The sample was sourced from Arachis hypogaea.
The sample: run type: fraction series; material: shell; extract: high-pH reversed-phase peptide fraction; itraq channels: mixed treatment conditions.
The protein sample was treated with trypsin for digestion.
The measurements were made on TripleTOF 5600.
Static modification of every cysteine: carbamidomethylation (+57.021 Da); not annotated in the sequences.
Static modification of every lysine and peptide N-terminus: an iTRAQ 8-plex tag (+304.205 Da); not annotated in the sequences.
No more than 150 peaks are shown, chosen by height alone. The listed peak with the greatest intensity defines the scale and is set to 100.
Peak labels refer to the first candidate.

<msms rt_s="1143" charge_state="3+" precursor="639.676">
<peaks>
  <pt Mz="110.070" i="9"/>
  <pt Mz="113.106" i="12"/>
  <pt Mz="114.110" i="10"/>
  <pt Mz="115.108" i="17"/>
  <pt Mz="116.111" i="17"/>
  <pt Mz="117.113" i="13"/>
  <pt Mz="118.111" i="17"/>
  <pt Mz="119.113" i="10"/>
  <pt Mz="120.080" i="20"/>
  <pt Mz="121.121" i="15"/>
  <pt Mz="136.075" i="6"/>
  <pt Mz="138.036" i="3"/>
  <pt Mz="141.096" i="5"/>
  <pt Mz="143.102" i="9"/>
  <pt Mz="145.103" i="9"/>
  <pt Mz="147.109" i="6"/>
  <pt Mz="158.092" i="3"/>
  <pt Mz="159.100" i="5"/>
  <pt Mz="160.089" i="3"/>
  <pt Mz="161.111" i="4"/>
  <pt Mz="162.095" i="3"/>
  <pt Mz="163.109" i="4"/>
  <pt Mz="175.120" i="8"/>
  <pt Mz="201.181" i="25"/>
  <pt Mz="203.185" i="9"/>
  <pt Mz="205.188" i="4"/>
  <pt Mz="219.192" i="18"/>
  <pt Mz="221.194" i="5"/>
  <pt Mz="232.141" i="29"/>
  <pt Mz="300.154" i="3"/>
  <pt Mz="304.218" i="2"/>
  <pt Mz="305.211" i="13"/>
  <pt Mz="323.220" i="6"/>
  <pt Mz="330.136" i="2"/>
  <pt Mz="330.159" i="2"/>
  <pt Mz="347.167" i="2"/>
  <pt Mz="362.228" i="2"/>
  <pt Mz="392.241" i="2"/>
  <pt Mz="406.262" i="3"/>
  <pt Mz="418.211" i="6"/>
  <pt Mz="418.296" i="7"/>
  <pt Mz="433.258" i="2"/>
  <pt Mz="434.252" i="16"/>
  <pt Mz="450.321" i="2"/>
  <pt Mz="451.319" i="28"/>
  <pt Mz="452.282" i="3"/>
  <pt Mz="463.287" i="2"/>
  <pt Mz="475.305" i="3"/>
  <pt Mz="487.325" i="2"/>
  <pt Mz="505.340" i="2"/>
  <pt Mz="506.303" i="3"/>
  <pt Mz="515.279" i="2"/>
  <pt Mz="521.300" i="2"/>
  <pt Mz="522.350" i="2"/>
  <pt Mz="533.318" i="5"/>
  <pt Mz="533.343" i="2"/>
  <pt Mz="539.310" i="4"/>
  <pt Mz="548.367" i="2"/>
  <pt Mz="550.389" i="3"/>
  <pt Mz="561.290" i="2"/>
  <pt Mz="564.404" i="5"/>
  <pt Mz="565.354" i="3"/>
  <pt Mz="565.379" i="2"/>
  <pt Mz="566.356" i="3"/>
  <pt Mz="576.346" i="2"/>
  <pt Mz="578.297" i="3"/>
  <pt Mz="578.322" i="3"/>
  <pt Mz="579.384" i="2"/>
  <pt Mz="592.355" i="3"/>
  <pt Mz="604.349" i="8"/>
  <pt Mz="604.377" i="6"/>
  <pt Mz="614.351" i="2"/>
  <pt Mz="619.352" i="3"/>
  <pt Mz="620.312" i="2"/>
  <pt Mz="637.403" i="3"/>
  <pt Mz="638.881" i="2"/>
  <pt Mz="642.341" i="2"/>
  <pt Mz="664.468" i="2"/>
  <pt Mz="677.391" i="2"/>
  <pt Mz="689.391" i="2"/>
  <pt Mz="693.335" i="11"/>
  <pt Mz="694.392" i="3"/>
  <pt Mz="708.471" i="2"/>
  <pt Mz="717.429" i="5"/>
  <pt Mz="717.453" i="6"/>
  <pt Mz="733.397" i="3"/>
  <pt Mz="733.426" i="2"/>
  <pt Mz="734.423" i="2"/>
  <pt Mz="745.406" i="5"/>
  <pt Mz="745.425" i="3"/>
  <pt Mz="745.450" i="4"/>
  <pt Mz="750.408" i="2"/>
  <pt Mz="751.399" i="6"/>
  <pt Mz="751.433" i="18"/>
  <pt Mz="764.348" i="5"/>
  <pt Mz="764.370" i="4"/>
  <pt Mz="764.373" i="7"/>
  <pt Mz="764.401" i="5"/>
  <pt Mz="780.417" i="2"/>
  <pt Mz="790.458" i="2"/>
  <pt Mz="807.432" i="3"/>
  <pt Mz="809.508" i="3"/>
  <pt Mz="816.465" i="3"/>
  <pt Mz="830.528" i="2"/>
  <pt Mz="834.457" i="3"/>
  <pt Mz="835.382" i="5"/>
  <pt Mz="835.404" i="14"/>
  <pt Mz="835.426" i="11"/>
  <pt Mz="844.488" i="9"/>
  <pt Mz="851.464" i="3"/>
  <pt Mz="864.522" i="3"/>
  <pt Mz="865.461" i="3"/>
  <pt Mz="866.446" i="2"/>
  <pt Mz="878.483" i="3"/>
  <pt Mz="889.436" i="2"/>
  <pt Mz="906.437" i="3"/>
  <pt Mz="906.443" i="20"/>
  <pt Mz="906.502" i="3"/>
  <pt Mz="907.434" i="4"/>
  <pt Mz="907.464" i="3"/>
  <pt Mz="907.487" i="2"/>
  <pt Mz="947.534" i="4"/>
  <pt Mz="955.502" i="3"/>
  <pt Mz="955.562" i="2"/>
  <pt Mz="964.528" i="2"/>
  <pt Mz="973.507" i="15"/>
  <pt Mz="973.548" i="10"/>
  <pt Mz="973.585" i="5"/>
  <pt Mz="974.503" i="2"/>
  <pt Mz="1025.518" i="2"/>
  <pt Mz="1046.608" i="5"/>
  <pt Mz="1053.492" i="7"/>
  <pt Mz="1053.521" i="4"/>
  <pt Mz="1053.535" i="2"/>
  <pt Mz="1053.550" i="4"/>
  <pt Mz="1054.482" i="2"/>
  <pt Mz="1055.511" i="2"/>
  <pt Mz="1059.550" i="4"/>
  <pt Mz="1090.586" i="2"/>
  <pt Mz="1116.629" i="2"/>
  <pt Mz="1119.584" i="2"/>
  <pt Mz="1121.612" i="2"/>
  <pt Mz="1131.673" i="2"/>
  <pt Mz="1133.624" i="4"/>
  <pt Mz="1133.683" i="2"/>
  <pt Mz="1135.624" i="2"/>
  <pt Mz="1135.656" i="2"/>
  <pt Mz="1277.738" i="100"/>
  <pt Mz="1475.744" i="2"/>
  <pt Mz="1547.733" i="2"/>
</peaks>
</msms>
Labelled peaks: 451.319 = y1+ +K, 565.354 = y2+ +N, 694.392 = y3+ +E, 751.433 = y4+ +G, 864.522 = y5+ +I, 392.241 = b1+ +S, 463.287 = b2+ +A, 578.297 = b3+ +D, 693.335 = b4+ +D, 764.373 = b5+ +A, 835.404 = b6+ +A, 906.443 = b7+ +A, 1053.521 = b8+ +F, 733.426 = y4-H2O+, 1135.624 = y8-H2O+, 1025.518 = a8+, 305.211 = whole tag, 113.106 = reporter, 114.110 = reporter, 115.108 = reporter, 116.111 = reporter, 117.113 = reporter, 118.111 = reporter, 119.113 = reporter, 121.121 = reporter
Assignment: SADDAAAFIGENK, 0.99
Formula: C69[13C]14H133N21[15N]2O28 | From protein: Protein disulfide-isomerase (Ahy_A07g033739, A0A445C9Y8) | Position in protein: 153-165 | Residues whose order the peaks leave open: none